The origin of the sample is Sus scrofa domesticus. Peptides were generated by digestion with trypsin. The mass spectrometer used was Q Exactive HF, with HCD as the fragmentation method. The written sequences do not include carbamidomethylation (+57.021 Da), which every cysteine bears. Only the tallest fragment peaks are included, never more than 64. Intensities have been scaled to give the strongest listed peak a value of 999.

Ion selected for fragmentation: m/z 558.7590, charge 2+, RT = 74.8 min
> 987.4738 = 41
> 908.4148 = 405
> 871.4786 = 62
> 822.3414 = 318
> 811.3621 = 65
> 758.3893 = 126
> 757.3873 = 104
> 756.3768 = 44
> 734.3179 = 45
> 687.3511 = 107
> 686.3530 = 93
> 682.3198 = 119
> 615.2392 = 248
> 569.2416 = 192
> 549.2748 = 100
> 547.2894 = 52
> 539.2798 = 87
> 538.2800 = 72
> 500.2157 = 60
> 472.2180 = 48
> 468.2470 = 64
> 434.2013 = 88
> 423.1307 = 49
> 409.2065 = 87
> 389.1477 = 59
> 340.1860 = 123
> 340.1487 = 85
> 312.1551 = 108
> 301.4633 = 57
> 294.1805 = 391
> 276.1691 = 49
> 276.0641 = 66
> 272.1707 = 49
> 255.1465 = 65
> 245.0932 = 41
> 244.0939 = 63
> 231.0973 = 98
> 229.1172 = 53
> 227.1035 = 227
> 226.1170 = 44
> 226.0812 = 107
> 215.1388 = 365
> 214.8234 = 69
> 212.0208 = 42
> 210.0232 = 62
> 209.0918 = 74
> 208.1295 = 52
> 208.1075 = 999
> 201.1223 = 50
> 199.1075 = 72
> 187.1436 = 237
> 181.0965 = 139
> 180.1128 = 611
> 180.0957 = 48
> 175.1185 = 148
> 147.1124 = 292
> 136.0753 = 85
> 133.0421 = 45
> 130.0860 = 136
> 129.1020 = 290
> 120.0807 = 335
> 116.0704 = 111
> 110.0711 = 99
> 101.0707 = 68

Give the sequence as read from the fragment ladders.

Neutral precursor mass: 1115.503 Da, from m/z 558.7590 at charge 2+.

y ions in order from the C-terminus, measured from water plus a proton (19.018):
y1 147.1124: +128.0946 = K
y2 294.1805: +147.0681 = F
y3 409.2065: +115.0260 = D
y4 569.2416: +160.0351 = C(+57.02)
y5 682.3198: +113.0782 = L/I
y6 811.3621: +129.0423 = E
y7 908.4148: +97.0527 = P
Going from the last y ion to the whole peptide (MH+): 208.10 = a gap that may be A + H (this step gives no order)

Combined: (208.10 Da)PELCDFK. These steps give only the mass of each gap. Any L could be I.

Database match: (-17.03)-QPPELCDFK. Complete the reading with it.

208.10: (-17.03)-QP, 208.085 by calculation
The whole peptide comes to 1115.496 Da, against 1115.503 measured.

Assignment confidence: highly likely
Fragment assignments:
m/z 101.0707: imm(Q)
m/z 120.0807: imm(F)
m/z 129.1020: y1-H2O
m/z 130.0860: y1-NH3
m/z 133.0421: imm(C(cam))
m/z 147.1124: y1
m/z 181.0965: a2
m/z 209.0918: b2
m/z 276.1691: y2-H2O
m/z 294.1805: y2
m/z 340.1860: int PEL
m/z 389.1477: int LCD
m/z 409.2065: y3
m/z 423.1307: int CDF
m/z 500.2157: int PELC
m/z 569.2416: y4
m/z 615.2392: int PELCD
m/z 682.3198: y5
m/z 811.3621: y6
m/z 908.4148: y7